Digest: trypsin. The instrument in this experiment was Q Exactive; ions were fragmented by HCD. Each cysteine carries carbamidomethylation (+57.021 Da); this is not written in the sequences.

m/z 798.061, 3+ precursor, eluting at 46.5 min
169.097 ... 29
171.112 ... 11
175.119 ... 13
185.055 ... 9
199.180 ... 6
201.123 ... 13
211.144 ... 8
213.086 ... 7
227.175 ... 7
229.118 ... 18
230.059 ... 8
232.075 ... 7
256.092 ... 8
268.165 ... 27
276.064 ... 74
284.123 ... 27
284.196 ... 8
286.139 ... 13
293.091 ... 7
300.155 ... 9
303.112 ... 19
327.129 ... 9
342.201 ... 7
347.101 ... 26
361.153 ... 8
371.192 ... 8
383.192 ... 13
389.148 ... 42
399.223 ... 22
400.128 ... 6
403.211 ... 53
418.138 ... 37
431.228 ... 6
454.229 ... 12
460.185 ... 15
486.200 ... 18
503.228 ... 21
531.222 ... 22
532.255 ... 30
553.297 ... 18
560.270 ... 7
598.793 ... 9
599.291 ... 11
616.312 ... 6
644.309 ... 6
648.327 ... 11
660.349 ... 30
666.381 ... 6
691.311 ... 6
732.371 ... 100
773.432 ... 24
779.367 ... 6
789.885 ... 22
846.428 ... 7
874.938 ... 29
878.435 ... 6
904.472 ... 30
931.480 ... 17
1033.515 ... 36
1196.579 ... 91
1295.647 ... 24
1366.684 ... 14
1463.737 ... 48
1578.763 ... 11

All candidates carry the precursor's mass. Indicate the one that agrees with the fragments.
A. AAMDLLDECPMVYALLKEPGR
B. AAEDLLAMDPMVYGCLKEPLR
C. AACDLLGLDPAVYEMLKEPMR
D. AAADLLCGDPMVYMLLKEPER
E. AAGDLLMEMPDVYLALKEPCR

Result: C, AACDLLGLDPAVYEMLKEPMR. Matched fragment ions of the b and y series: 2 for A, 1 for B, 22 for C, 1 for D and 1 for E.

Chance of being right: 0.99
Fragment annotation: 169.10 = internal-PA | 171.11 = internal-LG | 175.12 = y1 | 199.18 = internal-LL-CO | 201.12 = internal-DL-CO | 213.09 = internal-DP | 227.18 = internal-LL | 229.12 = internal-DL | 232.08 = internal-AC | 268.17 = internal-PAV | 276.06 = internal-CD | 284.12 = internal-DPA | 284.20 = internal-LLG | 286.14 = internal-GLD | 303.11 = b3 | 342.20 = internal-DLL | 347.10 = internal-ACD | 383.19 = internal-GLDP | 389.15 = internal-CDL | 399.22 = internal-DLLG | 400.13 = b4-H2O | 403.21 = y3 | 418.14 = b4 | 431.23 = internal-PAVY | 460.19 = internal-ACDL | 503.23 = a5 | 531.22 = b5 | 532.26 = y4 | 560.27 = internal-PAVYE | 598.79 = y9 2+ | 599.29 = y9 2+ 13C | 616.31 = a6 | 644.31 = b6 | 648.33 = y10 2+ | 660.35 = y5 | 691.31 = internal-PAVYEM | 732.37 = y12 2+ | 773.43 = y6 | 789.89 = y13 2+ | 846.43 = y14 2+ | 874.94 = y15 2+ | 904.47 = y7 | 931.48 = y16 2+ | 1033.52 = y8 | 1295.65 = y10 | 1366.68 = y11 | 1463.74 = y12 | 1578.76 = y13